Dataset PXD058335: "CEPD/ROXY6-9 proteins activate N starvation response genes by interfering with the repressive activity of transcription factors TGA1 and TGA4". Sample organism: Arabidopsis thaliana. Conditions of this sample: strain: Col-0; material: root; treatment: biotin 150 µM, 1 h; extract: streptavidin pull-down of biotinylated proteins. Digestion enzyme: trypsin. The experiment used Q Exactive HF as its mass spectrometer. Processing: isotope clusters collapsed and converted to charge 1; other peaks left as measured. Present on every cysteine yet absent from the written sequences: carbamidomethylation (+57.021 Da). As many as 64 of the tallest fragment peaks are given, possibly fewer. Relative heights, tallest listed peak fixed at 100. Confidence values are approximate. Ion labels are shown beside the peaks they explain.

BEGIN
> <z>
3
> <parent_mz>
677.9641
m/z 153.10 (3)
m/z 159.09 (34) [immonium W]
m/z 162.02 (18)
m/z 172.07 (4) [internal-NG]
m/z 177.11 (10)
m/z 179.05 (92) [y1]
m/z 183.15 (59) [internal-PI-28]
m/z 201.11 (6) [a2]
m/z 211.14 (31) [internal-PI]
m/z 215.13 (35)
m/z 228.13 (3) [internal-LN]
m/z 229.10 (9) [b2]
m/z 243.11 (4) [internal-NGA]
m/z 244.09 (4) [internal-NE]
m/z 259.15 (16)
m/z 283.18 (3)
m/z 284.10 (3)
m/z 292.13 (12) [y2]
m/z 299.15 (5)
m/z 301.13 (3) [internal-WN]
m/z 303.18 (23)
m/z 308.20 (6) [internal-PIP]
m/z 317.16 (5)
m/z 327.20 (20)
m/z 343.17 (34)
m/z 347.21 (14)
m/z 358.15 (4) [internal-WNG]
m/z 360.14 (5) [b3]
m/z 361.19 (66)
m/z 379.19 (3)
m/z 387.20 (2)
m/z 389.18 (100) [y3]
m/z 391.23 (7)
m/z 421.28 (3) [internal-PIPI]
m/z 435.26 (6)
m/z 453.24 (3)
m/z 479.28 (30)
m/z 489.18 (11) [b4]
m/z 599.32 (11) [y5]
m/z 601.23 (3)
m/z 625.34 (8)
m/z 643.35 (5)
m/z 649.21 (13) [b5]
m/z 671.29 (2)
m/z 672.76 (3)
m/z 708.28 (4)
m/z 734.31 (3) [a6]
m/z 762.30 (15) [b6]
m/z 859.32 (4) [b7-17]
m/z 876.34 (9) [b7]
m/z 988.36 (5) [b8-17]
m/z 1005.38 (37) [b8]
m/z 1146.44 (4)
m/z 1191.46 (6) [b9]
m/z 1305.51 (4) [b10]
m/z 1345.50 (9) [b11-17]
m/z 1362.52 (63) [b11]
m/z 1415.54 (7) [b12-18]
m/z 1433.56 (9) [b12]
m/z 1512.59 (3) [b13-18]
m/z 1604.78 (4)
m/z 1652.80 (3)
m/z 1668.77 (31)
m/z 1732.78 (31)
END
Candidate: PMMECLNEWNGAPIPIC - almost certain
Modified residues: only the fixed ones
Chemical formula: C87H134N22O26S4
Calculated mass: 2030.8722 Da
Intensity explained: 60%
Cleavages seen: 14 of 16
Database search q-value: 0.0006
Cleavage: one end was not made by the enzyme
Residues the ladder does not order: P1-M2, P13-I14